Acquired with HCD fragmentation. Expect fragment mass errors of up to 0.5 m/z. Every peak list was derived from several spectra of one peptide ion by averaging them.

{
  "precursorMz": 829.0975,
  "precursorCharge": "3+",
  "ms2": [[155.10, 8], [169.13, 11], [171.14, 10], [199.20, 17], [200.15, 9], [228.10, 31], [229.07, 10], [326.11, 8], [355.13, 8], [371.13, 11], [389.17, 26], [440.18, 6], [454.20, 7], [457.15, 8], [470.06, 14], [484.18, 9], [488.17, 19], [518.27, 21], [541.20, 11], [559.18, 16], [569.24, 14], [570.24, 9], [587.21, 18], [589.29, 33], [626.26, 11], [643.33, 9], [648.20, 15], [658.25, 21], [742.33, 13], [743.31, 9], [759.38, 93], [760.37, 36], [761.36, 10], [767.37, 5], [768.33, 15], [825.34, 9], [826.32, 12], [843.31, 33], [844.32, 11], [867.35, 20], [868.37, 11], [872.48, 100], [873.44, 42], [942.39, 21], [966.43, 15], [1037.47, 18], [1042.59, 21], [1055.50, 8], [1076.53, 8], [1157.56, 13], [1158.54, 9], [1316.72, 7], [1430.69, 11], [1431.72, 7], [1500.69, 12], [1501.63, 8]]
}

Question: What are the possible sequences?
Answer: AEATDVANAVLDGTDGILLGAETLR - high, 99%

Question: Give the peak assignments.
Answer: b4-H2O at 355.13; y3-H2O or y7-H2O++ at 371.13; y3 at 389.17; b5-H2O at 470.06; b5 at 488.17; y4 at 518.27; a6 at 559.18; b6-H2O at 569.24; b6 at 587.21; y5 at 589.29; b7 at 658.25; y7-NH3 or b16-H2O++ at 742.33; y7 at 759.38; y7 iso1 at 760.37; b9-H2O at 825.34; b9-NH3 at 826.32; b9 at 843.31; b9 iso1 at 844.32; y8 at 872.48; y8 iso1 at 873.44; b10 at 942.39; b11-H2O at 1037.47; y10 at 1042.59; b11 at 1055.50; y11 at 1157.56; y11 iso1 at 1158.54; y14 at 1430.69; y14 iso1 at 1431.72; b16 at 1500.69; b16 iso1 at 1501.63

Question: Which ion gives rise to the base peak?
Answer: m/z 872.48: y8, the last 8 residues (LLGAETLR), charge 1+.

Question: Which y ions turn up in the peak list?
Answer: y3, y4, y5, y7, y8, y10, y11 and y14.

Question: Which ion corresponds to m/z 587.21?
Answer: What appears at m/z 587.21 is b6, namely the first 6 residues (AEATDV), charge 1+.

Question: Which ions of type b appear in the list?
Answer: b5, b6, b7, b9, b10, b11 and b16.